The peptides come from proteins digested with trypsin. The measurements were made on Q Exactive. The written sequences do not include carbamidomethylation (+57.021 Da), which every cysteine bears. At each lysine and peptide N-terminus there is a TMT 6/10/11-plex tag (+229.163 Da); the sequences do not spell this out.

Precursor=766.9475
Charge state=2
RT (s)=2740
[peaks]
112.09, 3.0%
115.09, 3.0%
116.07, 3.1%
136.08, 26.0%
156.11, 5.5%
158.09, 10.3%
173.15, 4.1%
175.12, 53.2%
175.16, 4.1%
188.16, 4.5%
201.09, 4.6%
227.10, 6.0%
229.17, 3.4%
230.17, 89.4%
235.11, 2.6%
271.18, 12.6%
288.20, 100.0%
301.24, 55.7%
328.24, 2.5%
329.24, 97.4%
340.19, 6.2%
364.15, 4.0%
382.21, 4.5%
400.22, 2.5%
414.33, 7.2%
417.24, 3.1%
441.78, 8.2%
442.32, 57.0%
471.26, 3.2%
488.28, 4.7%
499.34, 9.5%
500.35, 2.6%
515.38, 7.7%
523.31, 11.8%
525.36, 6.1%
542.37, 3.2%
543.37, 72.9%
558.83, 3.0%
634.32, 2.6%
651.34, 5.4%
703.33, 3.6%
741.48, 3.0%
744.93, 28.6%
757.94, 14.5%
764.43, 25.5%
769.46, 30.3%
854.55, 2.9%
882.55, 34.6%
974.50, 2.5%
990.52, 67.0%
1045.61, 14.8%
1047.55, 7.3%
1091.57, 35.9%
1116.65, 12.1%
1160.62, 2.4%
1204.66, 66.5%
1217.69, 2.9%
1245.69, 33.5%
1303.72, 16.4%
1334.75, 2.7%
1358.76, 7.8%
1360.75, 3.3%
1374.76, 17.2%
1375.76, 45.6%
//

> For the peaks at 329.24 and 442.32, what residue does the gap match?
With a residue mass of 113.08, leucine or isoleucine (L/I) matches the gap of 113.08.

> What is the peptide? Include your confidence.
VLTPELYAELR [high, 99%]

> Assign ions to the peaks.
| m/z | ion |
|---|---|
| 288.20 | y2 |
| 329.24 | b1 |
| 230.17 | intact tag |
| 543.37 | b3 |
| 990.52 | y8 |
| 1204.66 | y10 |
| 442.32 | b2 |
| 301.24 | a1 |
| 175.12 | y1 |
| 1091.57 | y9 |
| 882.55 | b6 |
| 1245.69 | b9 |
| 769.46 | b5 |
| 136.08 | imm Y |
| 764.43 | y6 |
| 1045.61 | b7 |
| 757.94 | precursor-H2O^2 |
| 271.18 | y2-NH3 |
| 1116.65 | b8 |
| 158.09 | y1-NH3 |
| 1358.76 | b10 |
| 515.38 | a3 |
| 414.33 | a2 |
| 340.19 | PEL internal |
| 525.36 | b3-H2O |
| 227.10 | PE internal |
| 651.34 | y5 |
| 488.28 | y4 |
| 201.09 | AE internal |
| 364.15 | YAE internal |
| 703.33 | PELYAE internal |
| 471.26 | y4-NH3 |
| 417.24 | y3 |
| 112.09 | imm R-NH3 |
| 854.55 | a6 |
| 634.32 | y5-NH3 |
| 235.11 | YA internal |
| 400.22 | y3-NH3 |

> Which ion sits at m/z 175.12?
m/z 175.12 represents y1, namely the last residue (R), charge 1+.

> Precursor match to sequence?
m/z (calc) = 766.9479; error = -0.5 ppm.

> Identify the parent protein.
Creatine kinase B-type (Ckb, Q04447), residues 33 to 43.

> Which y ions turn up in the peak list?
y1, y2, y3, y4, y5, y6, y8, y9 and y10.